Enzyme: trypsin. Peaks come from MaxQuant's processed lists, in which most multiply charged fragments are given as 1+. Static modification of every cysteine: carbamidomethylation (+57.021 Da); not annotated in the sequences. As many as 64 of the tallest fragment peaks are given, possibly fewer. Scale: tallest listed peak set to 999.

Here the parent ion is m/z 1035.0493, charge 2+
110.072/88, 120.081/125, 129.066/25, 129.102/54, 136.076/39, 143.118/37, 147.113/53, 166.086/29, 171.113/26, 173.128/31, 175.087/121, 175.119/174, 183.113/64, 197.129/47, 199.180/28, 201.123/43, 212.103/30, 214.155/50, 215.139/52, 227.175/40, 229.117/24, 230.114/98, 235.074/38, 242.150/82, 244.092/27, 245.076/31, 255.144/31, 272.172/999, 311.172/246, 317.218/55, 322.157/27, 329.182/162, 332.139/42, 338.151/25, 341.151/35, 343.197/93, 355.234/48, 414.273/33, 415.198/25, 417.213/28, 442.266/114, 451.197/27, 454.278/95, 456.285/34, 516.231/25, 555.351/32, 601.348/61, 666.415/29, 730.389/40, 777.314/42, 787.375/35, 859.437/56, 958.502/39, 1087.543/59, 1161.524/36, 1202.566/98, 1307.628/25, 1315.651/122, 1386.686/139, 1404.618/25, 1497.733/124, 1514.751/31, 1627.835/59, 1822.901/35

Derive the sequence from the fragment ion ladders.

The precursor appears at m/z 1035.0493 with charge 2+; its neutral mass is 2068.084 Da.

Stepping through the y ions from the C-terminus, beginning from water plus a proton (19.018):
y1 147.113: +128.095 = K
y3 317.218: +170.105 = possibly A + V, or G + L/I (order not shown)
y4 454.278: +137.060 = H
y5 601.348: +147.070 = F
y6 730.389: +129.041 = E
y7 859.437: +129.048 = E
y8 958.502: +99.065 = V
y9 1087.543: +129.041 = E
y10 1202.566: +115.023 = D
y11 1315.651: +113.085 = L/I
y12 1386.686: +71.035 = A
y13 1514.751: +128.065 = Q
y14 1627.835: +113.084 = L/I
Between the last y ion and the whole peptide (MH+): 441.26 = a gap (residues unknown)

b ions in order from the N-terminus, measured from a proton (1.007):
b2 201.123: +200.116 = possibly L/I + S, or T + V (order not shown)
b3 329.182: +128.059 = Q
b4 442.266: +113.084 = L/I
b5 555.351: +113.085 = L/I

Reading, N- to C-terminus: <200.116>QLLQALDEVEEFH<170.105>K (unresolved stretches are given as masses). Any L could be I.

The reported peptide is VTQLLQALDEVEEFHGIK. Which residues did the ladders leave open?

VT accounts for the 200.116 gap (calc. 200.116).
GI accounts for the 170.105 gap (calc. 170.106).
Whole peptide: calculated 2068.084 Da, measured 2068.084.

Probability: 99%
Peak annotations: 147.113 (y1), 317.218 (y3), 454.278 (y4), 601.348 (y5), 730.389 (y6), 859.437 (y7), 958.502 (y8), 1087.543 (y9), 1202.566 (y10), 1315.651 (y11), 1386.686 (y12), 1514.751 (y13), 1627.835 (y14), 201.123 (b2), 329.182 (b3), 442.266 (b4), 555.351 (b5), 129.102 (y1-H2O), 1497.733 (y13-NH3), 183.113 (b2-H2O), 311.172 (b3-H2O), 173.128 (a2), 414.273 (a4), 143.118 (internal GI-CO), 171.113 (internal GI), 199.180 (internal LL-CO), 212.103 (internal TQ-H2O), 214.155 (internal QL-CO), 227.175 (internal LL), 229.117 (internal LD), 230.114 (internal TQ), 242.150 (internal QL), 245.076 (internal DE), 343.197 (internal TQL), 355.234 (internal QLL), 456.285 (internal TQLL), 110.072 (H immonium), 120.081 (F immonium)